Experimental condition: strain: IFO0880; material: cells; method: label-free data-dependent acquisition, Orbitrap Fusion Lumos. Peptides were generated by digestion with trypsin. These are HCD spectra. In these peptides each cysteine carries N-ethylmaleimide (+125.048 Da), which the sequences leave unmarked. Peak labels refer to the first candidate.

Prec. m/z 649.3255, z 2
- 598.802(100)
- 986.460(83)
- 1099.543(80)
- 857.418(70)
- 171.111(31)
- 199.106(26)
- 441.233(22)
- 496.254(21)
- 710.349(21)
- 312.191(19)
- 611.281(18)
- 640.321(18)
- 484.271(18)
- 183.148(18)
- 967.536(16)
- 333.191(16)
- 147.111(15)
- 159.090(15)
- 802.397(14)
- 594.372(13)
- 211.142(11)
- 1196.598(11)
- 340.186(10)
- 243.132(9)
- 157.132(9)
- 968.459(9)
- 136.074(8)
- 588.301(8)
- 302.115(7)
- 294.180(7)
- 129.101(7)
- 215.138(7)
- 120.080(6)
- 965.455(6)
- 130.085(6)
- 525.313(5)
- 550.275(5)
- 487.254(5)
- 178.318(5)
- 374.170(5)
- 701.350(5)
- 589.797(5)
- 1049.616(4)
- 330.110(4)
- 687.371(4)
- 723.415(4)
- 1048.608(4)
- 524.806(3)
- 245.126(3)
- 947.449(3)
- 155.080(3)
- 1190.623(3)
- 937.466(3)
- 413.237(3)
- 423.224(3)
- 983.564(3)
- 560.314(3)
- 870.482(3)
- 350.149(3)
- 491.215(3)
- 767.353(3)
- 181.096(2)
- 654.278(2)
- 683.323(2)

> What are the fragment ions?
y1+ at 147.111, y2+ at 333.191, y3+ at 496.254, y4+ at 611.281, y5+ at 710.349, y6+ at 857.418, y7+ at 986.460, y8+ at 1099.543, y8++ at 550.275, y9+ at 1196.598, y9++ at 598.802, b2+ at 199.106, b3+ at 312.191, b4+ at 441.233, b5+ at 588.301, b6+ at 687.371, b7+ at 802.397, b8+ at 965.455, y1-H2O+ at 129.101, y1-NH3+ at 130.085, y9-H2O++ at 589.797, b2-H2O+ at 181.096, b3-H2O+ at 294.180, b4-H2O+ at 423.224, b8-H2O+ at 947.449, a2+ at 171.111, a4+ at 413.237, a8+ at 937.466, precursor-H2O++ at 640.321, int(PL-CO) at 183.148, int(PL) at 211.142, int(LE-CO) at 215.138, int(LE) at 243.132, int(PLE) at 340.186, int(YW) at 350.149, int(PLEF) at 487.254, int(EFVD) at 491.215, int(PLEFVD) at 701.350, immonium F at 120.080, immonium Y at 136.074, immonium W at 159.090

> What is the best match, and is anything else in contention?
TPLEFVDYWK, confident, 99%

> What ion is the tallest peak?
m/z 598.802 is labelled y9++, which refers to the last 9 residues (PLEFVDYWK), charge 2+.

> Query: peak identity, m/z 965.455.
The peak at m/z 965.455 comes from b8+, that is, the first 8 residues (TPLEFVDY), charge 1+.

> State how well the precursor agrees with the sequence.
Referenced to the computed m/z of 649.3268, the error is -2.0 ppm.

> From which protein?
ABC-2 type transporter-domain containing protein (AAT19DRAFT_14911, A0A2T0A989, Rhodotorula toruloides), residues 498 to 507; it is shared, with other genes numbering 2.